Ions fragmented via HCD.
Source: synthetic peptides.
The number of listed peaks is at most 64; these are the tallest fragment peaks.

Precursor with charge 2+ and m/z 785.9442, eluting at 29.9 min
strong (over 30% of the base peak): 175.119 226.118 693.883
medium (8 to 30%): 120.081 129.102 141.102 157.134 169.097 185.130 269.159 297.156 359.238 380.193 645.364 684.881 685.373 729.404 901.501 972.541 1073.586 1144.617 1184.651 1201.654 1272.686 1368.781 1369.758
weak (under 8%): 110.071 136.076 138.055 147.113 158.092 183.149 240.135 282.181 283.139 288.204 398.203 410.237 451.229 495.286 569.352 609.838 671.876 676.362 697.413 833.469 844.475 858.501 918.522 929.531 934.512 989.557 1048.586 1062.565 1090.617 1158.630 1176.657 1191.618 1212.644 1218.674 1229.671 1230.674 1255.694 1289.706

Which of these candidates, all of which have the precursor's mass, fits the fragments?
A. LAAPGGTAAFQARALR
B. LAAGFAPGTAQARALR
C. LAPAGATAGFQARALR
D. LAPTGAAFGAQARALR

Result: C, LAPAGATAGFQARALR. Matched b and y ion counts: 10 for A, 8 for B, 17 for C and 12 for D.

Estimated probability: 0.99
Identified fragments:
* 175.119 = y(1)
* 288.204 = y(2)
* 359.238 = y(3)
* 918.522 = y(8)
* 989.557 = y(9)
* 495.286 = y(9)^2
* 1090.617 = y(10)
* 1218.674 = y(12)
* 609.838 = y(12)^2
* 1289.706 = y(13)
* 645.364 = y(13)^2
* 693.883 = y(14)^2
* 729.404 = y(15)^2
* 185.130 = b(2)
* 282.181 = b(3)
* 410.237 = b(5)
* 1212.644 = b(13)
* 158.092 = y(1)-NH3
* 569.352 = y(5)-NH3
* 697.413 = y(6)-NH3
* 844.475 = y(7)-NH3
* 901.501 = y(8)-NH3
* 972.541 = y(9)-NH3
* 1073.586 = y(10)-NH3
* 1144.617 = y(11)-NH3
* 1201.654 = y(12)-NH3
* 1272.686 = y(13)-NH3
* 1369.758 = y(14)-NH3
* 684.881 = y(14)-H2O^2
* 685.373 = y(14)-NH3^2
* 157.134 = a(2)
* 1184.651 = a(13)
* 141.102 = internal AP-CO
* 169.097 = internal AP
* 226.118 = internal PAG
* 240.135 = internal APA
* 297.156 = internal APAG
* 398.203 = internal PAGAT
* 120.081 = imm F